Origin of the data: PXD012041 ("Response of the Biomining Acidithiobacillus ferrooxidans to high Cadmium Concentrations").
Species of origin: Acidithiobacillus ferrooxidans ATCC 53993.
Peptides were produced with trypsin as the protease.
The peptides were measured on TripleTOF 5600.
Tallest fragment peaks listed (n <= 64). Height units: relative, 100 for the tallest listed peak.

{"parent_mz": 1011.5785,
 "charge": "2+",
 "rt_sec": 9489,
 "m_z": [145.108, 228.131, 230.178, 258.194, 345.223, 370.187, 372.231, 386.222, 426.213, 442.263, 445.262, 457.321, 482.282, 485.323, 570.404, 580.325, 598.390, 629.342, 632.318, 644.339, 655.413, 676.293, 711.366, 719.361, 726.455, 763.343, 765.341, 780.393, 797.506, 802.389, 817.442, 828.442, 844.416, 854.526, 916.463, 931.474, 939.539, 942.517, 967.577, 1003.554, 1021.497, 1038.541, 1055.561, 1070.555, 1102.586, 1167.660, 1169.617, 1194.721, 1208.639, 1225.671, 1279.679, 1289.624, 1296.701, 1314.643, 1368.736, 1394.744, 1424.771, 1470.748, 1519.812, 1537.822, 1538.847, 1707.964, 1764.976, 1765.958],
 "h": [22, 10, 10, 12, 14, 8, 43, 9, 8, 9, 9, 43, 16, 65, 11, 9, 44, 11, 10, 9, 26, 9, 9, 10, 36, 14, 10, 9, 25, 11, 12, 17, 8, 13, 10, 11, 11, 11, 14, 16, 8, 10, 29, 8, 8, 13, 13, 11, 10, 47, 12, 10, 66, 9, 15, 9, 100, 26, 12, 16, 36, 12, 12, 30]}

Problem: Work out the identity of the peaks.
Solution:
345.223 → y3
482.282 → y4
629.342 → y5
828.442 → y7
1055.561 → y9
1225.671 → y11
1296.701 → y12
1424.771 → y14
1537.822 → y15
1707.964 → y17
1764.976 → y18
258.194 → b1
372.231 → b3
485.323 → b4
598.390 → b5
655.413 → b6
726.455 → b7
797.506 → b8
854.526 → b9
1194.721 → b12
1038.541 → y9-NH3
1208.639 → y11-NH3
1279.679 → y12-NH3
817.442 → y16-NH3++
457.321 → a4
570.404 → a5
228.131 → int(IN)
145.108 → whole tag

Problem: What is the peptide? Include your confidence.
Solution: [iTRAQ4plex]-IGGLLGAAGINIAQFHLGR (near certain, 99%)

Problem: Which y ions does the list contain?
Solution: y3, y4, y5, y7, y9, y11, y12, y14, y15, y17 and y18.

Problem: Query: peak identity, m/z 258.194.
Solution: mz=258.194; ion=b1; description=the first residue (I), charge 1+

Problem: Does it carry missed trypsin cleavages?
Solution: No missed cleavages.

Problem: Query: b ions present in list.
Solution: b1, b3, b4, b5, b6, b7, b8, b9 and b12.